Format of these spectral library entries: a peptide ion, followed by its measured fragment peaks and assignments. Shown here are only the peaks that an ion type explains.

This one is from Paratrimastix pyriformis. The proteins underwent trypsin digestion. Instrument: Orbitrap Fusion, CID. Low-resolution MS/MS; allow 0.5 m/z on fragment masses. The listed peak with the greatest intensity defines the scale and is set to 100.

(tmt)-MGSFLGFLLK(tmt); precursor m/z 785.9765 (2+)
376.40   75.2 y1+,
489.27   33.2 y2+,
505.33   63.9 b3+,
602.54   49.5 y3+,
652.27   37.1 b4+,
765.43   56.6 b5+,
777.41   87.1 precursor-H2O++,
806.51   100.0 y5+,
822.36   32.4 b6+,
1082.65   59.2 b8+,
1195.78   43.7 b9+,
1210.95   40.8 y9+
Chance of being right: 0.99

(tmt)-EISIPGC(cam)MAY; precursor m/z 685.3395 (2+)
253.20   1.6 y2+,
384.21   1.2 y3+,
472.32   2.1 b2+,
559.23   10.1 b3+,
654.38   3.5 b4-H2O+,
672.48   100.0 b4+,
676.22   2.6 precursor-H2O++,
698.27   72.5 y6+,
699.43   6.3 y6+ 13C,
811.35   1.2 y7+,
986.55   3.2 b7+,
1117.69   3.4 b8+
Chance of being right: 0.99

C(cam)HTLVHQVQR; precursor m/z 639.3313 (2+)
298.26   21.4 b2+,
398.98   7.2 b3+,
593.28   7.9 b5-H2O+,
630.48   100.0 precursor-H2O++,
667.21   10.8 y5+,
766.38   13.5 y6+,
879.32   14.7 y7+,
975.21   10.0 b8+,
980.91   30.7 y8+,
1103.60   7.7 b9+
Chance of being right: 0.99

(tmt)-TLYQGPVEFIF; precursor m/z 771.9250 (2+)
279.21   12.8 y2+,
555.16   15.2 y4+,
607.28   48.3 b3+,
608.26   13.7 b3+ 13C,
707.44   12.9 a4+,
735.34   43.8 b4+,
792.52   15.6 b5+,
808.28   17.8 y7+,
988.68   47.3 b7+,
1117.64   77.2 b8+,
1264.83   100.0 b9+,
1266.01   14.3 b9+ 13C
Chance of being right: 0.99

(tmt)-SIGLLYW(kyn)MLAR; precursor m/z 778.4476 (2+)
289.26   10.9 a1+,
317.27   30.0 b1+,
402.25   16.2 a2+,
430.28   23.6 b2+,
487.22   29.3 b3+,
490.21   8.3 y4+,
572.32   13.5 a4+,
600.39   67.0 b4+,
680.28   17.1 y5+,
713.44   100.0 b5+,
714.62   7.5 b5+ 13C,
769.50   71.9 precursor-H2O++,
843.39   38.1 y6+,
876.51   33.8 b6+,
956.65   45.9 y7+,
1066.75   43.7 b7+,
1069.68   19.8 y8+,
1126.68   80.7 y9+,
1127.48   19.4 y9+ 13C,
1197.77   25.6 b8+,
1239.76   53.4 y10+,
1310.91   24.0 b9+,
1381.89   24.8 b10+
Chance of being right: 0.90